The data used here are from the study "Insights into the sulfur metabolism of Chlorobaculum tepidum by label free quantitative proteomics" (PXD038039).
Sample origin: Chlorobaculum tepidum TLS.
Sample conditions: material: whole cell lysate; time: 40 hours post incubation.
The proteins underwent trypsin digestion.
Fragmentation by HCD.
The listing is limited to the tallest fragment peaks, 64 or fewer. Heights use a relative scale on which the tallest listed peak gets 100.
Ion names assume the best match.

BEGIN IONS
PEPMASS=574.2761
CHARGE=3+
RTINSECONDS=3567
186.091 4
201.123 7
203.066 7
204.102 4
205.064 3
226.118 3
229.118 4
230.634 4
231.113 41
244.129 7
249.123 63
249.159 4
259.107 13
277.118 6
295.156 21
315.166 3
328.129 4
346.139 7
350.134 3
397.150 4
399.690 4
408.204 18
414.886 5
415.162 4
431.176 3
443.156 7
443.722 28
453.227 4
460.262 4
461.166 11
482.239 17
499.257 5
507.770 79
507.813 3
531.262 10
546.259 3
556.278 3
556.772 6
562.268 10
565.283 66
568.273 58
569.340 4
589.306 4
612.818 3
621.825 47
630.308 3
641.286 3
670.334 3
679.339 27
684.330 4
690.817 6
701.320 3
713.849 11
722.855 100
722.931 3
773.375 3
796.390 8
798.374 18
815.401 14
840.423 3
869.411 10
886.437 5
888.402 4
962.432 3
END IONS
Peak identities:
m/z 460.262: y3 +RER
m/z 230.634: y3(2+)
m/z 589.306: y4 +E
m/z 295.156: y4(2+)
m/z 815.401: y6 +PE
m/z 408.204: y6(2+)
m/z 886.437: y7 +A
m/z 443.722: y7(2+)
m/z 507.770: y8(2+) +K
m/z 565.283: y9(2+) +D
m/z 621.825: y10(2+) +I
m/z 679.339: y11(2+) +D
m/z 453.227: y11(3+)
m/z 722.855: y12(2+) +S
m/z 482.239: y12(3+)
m/z 796.390: y13(2+) +F
m/z 531.262: y13(3+)
m/z 277.118: b2 +EF
m/z 701.320: y5-NH3
m/z 798.374: y6-NH3
m/z 399.690: y6-NH3(2+)
m/z 869.411: y7-NH3
m/z 499.257: y8-NH3(2+)
m/z 556.278: y9-H2O(2+)
m/z 556.772: y9-NH3(2+)
m/z 612.818: y10-H2O(2+)
m/z 670.334: y11-H2O(2+)
m/z 713.849: y12-H2O(2+)
m/z 259.107: b2-H2O
m/z 346.139: b3-H2O
m/z 461.166: b4-H2O
m/z 888.402: b8-H2O
m/z 249.123: a2
m/z 568.273: prec-H2O(3+)
m/z 201.123: DI-CO internal
m/z 203.066: SD internal
m/z 229.118: DI internal
m/z 244.129: DK internal
m/z 315.166: DKA internal
m/z 350.134: FSD internal
m/z 431.176: SDID internal
m/z 641.286: PEERE internal
Proposed sequence: EFSDIDKAPEERER [0.99]
Modified residues: none | Molecular formula: C72H113N21O28 | Monoisotopic mass: 1719.8064 Da | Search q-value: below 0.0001 | Protein match: Elongation factor Tu (tuf, Q8KAH0) | Location: 46-59 | Protein's organism: Chlorobaculum tepidum | Neutral mass: 1719.806 Da